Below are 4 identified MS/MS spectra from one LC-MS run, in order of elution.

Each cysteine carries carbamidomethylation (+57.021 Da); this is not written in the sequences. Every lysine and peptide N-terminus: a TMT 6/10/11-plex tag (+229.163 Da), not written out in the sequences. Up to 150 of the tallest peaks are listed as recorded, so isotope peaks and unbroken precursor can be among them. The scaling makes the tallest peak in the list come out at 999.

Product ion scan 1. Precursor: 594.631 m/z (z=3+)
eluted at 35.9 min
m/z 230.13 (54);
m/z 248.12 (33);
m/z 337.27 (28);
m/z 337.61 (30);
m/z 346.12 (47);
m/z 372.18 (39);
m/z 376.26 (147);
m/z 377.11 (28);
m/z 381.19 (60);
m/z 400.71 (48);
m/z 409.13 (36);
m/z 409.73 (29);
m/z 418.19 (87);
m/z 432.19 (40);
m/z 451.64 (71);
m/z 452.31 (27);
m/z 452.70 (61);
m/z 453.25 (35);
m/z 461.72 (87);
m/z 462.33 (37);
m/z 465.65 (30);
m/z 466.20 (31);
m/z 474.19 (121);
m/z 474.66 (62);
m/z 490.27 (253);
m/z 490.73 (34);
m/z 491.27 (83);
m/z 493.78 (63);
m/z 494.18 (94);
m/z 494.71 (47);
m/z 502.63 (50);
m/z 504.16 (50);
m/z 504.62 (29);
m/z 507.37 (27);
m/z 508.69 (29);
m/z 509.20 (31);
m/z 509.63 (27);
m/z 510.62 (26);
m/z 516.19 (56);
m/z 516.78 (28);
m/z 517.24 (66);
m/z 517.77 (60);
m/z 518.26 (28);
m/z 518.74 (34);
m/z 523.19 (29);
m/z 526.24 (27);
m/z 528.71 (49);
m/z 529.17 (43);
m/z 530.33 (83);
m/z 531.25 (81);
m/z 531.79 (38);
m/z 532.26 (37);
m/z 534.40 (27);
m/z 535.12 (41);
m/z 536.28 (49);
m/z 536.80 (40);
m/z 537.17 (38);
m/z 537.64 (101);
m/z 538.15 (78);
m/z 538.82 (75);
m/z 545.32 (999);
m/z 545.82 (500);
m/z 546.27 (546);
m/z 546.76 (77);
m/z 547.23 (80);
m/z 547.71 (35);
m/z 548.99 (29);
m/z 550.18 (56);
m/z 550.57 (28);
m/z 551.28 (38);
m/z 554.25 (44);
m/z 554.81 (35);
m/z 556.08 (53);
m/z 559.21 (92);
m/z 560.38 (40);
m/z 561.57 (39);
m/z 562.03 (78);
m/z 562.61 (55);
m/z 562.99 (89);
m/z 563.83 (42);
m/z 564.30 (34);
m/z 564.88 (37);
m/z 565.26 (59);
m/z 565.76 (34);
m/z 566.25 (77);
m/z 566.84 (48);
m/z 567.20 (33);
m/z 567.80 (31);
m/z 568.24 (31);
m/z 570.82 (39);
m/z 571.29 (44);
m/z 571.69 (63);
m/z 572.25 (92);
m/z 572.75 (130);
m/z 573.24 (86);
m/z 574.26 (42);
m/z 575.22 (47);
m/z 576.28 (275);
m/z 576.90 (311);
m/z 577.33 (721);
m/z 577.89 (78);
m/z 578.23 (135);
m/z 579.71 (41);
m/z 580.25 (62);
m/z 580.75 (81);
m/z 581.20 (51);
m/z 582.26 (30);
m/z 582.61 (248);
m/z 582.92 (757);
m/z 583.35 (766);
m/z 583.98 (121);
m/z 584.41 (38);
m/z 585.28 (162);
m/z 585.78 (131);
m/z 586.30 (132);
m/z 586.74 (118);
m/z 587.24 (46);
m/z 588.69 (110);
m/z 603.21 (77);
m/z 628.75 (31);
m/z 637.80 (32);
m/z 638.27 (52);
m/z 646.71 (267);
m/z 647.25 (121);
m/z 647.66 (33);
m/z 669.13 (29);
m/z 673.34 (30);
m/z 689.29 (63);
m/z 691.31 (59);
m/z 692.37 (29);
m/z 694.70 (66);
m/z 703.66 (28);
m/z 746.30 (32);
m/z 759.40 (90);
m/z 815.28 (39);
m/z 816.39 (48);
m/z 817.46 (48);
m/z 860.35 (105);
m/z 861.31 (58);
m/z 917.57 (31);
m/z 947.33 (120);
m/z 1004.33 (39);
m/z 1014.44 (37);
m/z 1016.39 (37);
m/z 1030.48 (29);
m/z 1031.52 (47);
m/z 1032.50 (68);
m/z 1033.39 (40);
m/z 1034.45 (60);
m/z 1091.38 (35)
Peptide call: GNSSNGNSGSNSNK [confident, 99%]
Matched intensity: 18%
Protein: THO complex subunit 2 (THOC2, Q8NI27)
Organism: Homo sapiens
Fragment assignments: 376.26: y1 | 490.27: y2 | 577.33: y3 | 418.19: y6++ | 461.72: y7++ | 575.22: b4 | 689.29: b5 | 746.30: b6 | 860.35: b7 | 947.33: b8 | 474.19: b8++ | 1004.33: b9 | 1091.38: b10 | 646.71: b12++ | 559.21: y3-H2O | 588.69: p-H2O+++ | 377.11: y1 13C | 560.38: y3-H2O 13C | 861.31: b7 13C

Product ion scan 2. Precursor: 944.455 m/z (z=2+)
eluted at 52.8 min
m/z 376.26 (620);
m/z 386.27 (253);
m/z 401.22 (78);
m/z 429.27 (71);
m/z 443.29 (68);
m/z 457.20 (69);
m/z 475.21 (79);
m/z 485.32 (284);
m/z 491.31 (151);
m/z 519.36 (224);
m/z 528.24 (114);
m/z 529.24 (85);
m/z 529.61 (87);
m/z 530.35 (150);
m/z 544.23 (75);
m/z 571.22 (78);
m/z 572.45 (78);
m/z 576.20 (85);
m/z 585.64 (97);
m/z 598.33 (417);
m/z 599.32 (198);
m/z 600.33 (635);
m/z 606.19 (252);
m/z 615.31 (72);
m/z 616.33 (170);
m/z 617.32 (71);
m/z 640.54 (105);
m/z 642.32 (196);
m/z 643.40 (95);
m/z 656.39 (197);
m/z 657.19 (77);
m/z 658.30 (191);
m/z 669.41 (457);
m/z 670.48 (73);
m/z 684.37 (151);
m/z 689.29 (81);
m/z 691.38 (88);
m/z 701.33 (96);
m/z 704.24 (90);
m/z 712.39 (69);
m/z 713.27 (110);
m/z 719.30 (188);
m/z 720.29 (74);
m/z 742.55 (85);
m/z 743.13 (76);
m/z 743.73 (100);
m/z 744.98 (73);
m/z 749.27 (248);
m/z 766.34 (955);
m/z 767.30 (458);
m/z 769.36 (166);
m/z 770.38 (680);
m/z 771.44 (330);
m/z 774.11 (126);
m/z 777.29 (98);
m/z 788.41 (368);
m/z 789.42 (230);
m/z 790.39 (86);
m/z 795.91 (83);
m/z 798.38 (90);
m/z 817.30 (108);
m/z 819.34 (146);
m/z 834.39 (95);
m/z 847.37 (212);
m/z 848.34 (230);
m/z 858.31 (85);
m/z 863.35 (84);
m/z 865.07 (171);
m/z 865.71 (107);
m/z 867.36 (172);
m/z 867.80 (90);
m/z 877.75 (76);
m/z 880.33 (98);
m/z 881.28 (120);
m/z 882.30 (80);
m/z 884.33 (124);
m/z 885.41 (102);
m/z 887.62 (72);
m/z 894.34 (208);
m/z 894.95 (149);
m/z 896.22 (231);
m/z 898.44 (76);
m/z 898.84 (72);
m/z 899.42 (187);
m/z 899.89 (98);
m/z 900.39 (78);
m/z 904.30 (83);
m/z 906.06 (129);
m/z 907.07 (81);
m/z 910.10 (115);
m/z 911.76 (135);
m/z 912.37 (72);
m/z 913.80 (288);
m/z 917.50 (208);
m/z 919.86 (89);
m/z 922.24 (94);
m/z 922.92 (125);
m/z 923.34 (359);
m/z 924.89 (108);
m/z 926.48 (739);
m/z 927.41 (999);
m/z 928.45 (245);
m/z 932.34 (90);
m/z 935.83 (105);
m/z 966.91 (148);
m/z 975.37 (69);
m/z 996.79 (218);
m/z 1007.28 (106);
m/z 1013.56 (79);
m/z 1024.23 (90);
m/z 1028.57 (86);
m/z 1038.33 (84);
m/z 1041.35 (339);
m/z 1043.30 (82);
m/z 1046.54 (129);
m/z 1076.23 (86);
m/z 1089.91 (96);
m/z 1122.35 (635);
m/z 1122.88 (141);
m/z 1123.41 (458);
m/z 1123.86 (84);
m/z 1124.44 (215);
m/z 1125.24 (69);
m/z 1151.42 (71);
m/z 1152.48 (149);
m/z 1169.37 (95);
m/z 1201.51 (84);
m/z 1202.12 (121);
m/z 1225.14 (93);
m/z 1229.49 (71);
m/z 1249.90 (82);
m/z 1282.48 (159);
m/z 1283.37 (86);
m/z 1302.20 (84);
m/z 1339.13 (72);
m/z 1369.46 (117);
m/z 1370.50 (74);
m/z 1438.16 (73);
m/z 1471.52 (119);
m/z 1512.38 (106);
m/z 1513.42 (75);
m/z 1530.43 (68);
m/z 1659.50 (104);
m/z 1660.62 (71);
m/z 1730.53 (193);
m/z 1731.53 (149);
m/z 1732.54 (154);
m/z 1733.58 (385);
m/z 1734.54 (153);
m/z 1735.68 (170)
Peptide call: GMTSLQCDCTEK [confident, 99%]
Matched intensity: 22%
Fragment assignments: 376.26: y1 | 766.34: y4 | 881.28: y5 | 1041.35: y6 | 1169.37: y7 | 1369.46: y9 | 519.36: b3 | 719.30: b5 | 847.37: b6 | 1007.28: b7 | 1122.35: b8 | 749.27: y4-NH3 | 863.35: y5-H2O | 1151.42: y7-H2O | 701.33: b5-H2O | 491.31: a3 | 691.38: a5 | 606.19: b4 or y3 | 1282.48: y8 or b9 | 720.29: b5 13C | 767.30: y4 13C | 882.30: y5 13C | 1370.50: y9 13C

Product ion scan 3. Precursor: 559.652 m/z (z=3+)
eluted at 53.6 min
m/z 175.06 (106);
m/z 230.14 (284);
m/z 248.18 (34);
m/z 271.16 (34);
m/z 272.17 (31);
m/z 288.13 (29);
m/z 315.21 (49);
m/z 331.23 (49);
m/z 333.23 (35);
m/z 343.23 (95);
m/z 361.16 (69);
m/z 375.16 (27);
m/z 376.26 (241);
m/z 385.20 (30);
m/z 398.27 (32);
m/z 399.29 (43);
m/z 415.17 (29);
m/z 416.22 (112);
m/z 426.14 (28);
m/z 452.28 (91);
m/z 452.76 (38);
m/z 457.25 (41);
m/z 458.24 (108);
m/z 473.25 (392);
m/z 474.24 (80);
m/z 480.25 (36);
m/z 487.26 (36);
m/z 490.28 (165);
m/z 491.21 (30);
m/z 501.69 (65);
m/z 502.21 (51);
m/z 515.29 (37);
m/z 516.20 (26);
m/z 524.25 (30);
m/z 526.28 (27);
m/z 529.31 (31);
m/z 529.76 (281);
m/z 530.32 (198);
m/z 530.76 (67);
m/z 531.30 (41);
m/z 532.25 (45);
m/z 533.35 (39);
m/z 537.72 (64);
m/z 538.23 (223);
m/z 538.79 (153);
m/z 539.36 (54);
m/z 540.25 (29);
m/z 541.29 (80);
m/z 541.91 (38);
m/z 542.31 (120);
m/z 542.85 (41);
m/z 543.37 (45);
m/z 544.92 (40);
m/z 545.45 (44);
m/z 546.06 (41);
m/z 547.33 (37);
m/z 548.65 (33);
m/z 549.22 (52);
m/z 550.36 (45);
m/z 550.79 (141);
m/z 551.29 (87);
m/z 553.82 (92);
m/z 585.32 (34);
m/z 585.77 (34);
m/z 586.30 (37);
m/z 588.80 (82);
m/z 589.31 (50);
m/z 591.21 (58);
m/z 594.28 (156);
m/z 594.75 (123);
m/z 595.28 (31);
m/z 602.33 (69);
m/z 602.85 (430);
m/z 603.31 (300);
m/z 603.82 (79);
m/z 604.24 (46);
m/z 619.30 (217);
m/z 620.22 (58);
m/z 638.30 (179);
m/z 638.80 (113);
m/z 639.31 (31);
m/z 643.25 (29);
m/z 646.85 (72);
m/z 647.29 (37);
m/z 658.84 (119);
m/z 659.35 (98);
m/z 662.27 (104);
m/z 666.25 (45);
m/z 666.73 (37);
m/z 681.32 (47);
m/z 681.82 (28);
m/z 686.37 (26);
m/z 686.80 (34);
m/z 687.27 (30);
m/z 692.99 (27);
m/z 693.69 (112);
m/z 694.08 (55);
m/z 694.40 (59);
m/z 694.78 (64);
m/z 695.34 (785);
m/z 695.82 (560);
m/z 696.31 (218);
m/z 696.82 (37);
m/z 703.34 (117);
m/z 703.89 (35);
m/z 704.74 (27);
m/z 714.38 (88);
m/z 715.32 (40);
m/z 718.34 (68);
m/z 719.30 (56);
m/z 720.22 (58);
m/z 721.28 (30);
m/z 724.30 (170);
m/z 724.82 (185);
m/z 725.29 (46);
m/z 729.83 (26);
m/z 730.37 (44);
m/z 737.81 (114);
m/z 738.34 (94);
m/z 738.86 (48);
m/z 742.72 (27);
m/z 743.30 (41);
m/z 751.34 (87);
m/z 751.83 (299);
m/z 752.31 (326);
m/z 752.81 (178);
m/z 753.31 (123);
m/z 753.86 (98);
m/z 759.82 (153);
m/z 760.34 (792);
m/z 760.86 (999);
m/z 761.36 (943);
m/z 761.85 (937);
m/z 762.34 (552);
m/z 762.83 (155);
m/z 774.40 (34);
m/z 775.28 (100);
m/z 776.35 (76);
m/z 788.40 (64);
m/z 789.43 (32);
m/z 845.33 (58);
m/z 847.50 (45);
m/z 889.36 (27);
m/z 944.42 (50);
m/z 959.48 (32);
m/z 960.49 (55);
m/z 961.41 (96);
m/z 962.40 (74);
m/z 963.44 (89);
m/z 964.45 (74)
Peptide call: MEEVKEANIR [confident, 99%]
Matched intensity: 20%
Fragment assignments: 175.06: y1 | 288.13: y2 | 473.25: y4 | 602.33: y5 | 658.84: y9++ | 361.16: b1 | 490.28: b2 | 619.30: b3 | 718.34: b4 | 538.23: b5++ | 602.85: b6++ | 638.30: b7++ | 695.34: b8++ | 752.31: b9++ | 553.82: p-H2O+++ | 474.24: y4 13C | 491.21: b2 13C | 620.22: b3 13C

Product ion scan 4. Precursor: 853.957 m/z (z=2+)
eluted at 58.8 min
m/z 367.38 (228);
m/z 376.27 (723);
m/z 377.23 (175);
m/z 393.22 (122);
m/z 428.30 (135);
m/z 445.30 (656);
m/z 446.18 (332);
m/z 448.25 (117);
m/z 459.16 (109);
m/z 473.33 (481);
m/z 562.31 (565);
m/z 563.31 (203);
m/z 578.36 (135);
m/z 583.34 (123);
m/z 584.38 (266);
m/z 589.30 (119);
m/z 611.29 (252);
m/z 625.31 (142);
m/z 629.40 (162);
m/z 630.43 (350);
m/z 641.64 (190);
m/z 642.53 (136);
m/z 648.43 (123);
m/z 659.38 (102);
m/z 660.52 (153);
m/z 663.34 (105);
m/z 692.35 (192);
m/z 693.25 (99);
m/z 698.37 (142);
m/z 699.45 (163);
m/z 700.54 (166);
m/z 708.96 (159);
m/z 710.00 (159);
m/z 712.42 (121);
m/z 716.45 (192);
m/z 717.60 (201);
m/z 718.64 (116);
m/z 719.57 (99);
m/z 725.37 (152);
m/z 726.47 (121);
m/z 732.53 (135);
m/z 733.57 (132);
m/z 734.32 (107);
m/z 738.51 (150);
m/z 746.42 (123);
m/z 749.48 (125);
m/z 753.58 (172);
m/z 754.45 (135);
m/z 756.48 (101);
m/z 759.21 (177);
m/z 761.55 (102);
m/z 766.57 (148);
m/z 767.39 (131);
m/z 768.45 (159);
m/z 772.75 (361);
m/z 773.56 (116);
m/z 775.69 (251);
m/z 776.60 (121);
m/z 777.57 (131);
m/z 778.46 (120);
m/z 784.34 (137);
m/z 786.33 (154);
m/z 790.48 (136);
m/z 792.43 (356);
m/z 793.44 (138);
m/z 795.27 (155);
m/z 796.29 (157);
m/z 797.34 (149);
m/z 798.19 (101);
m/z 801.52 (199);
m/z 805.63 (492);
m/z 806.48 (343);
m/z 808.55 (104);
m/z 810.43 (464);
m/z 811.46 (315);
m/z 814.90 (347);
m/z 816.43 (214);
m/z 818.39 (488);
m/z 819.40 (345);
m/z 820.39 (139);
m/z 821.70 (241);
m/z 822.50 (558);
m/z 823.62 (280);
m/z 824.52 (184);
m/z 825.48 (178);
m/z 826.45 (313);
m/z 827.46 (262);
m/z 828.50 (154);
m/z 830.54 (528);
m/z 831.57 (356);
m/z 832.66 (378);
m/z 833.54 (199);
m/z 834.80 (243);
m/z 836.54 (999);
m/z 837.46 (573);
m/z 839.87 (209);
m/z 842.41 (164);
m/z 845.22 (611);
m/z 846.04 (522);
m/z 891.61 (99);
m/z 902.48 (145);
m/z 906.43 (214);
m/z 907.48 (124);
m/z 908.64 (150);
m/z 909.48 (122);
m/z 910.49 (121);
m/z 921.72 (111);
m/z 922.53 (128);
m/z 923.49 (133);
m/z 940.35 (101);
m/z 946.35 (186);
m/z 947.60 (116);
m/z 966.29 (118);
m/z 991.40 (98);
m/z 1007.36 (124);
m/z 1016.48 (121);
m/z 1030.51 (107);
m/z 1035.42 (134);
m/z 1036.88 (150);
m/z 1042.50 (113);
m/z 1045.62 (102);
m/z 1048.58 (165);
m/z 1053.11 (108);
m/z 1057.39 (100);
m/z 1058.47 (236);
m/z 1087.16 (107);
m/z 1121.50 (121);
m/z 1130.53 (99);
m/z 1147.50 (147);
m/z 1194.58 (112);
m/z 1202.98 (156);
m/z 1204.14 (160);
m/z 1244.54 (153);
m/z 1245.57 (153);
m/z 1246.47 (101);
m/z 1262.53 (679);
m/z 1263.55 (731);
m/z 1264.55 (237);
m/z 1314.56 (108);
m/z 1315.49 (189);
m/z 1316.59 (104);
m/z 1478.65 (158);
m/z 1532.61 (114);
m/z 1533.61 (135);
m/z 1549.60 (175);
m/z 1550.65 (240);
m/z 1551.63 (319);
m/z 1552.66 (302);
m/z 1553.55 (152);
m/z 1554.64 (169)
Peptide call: YANNLTQLDNGVR [probable, 90%]
Matched intensity: 13%
Fragment assignments: 445.30: y4 | 801.52: y7 | 902.48: y8 | 1314.56: y12 | 393.22: b1 | 578.36: b3 | 692.35: b4 | 805.63: b5 | 906.43: b6 | 1262.53: b9 | 1016.48: b7-H2O | 777.57: a5 | 845.22: p-H2O++ | 693.25: b4 13C | 907.48: b6 13C

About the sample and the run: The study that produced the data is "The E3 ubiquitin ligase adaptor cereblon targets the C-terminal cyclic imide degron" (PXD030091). Organisms in this study: Homo sapiens and Bos taurus. Recorded for this sample: strain: HEK293T; material: cultured cells; extract: tryptic peptides, high-pH reversed-phase fraction; fraction: 8. Protease: trypsin. Data were collected with CID fragmentation on Orbitrap Fusion Lumos. Low-resolution MS/MS; allow 0.5 m/z on fragment masses.